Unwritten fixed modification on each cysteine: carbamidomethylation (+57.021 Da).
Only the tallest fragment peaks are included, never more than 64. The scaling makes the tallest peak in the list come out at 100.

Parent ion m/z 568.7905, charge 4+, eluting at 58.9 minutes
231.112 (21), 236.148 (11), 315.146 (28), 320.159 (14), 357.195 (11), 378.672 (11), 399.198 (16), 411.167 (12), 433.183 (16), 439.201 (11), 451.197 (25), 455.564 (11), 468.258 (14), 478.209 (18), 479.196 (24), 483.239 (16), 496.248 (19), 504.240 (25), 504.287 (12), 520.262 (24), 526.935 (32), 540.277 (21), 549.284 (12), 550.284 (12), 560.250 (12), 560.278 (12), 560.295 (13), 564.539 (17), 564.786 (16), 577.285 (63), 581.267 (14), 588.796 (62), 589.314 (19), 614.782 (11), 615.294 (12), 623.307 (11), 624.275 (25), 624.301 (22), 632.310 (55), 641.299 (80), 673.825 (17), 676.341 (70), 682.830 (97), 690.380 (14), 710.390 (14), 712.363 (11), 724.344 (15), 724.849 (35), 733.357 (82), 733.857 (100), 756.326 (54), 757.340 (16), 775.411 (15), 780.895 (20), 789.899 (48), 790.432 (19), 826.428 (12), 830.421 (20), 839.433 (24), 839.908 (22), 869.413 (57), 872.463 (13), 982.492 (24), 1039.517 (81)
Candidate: QFGYVVLTTSHGILDHEEAR
Match confidence: 0.99
Theoretical neutral mass: 2271.1284 Da
Error: +2.0 ppm
What each peak is: {"b3-H2O": 315.146, "int. GYV": 320.159, "y3-H2O": 357.195, "y6++": 378.672, "y12+++": 455.564, "b4-H2O": 478.209, "b4-NH3": 479.196, "y8-NH3++": 483.239, "y4": 504.240, "y9++": 520.262, "y14+++": 526.935, "p-NH3++++": 564.539, "p-NH3++++ iso1": 564.786, "b5-H2O": 577.285, "y10++": 588.796, "y11-H2O++": 623.307, "y5-NH3": 624.275, "y11++": 632.310, "y5": 641.299, "y12-H2O++": 673.825, "b18+++": 676.341, "y12++": 682.830, "y13-H2O++": 724.344, "y13-NH3++": 724.849, "y13++": 733.357, "y13++ iso1": 733.857, "y6": 756.326, "y14-H2O++": 780.895, "y14++": 789.899, "y15-H2O++": 830.421, "y15++": 839.433, "y7": 869.413, "y8": 982.492, "y9": 1039.517}

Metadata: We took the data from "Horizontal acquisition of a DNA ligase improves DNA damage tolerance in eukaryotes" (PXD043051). The sample analysed here came from Adineta vaga. Experimental condition: material: whole animal soluble protein extract. The protease here was trypsin. Measured on timsTOF Pro.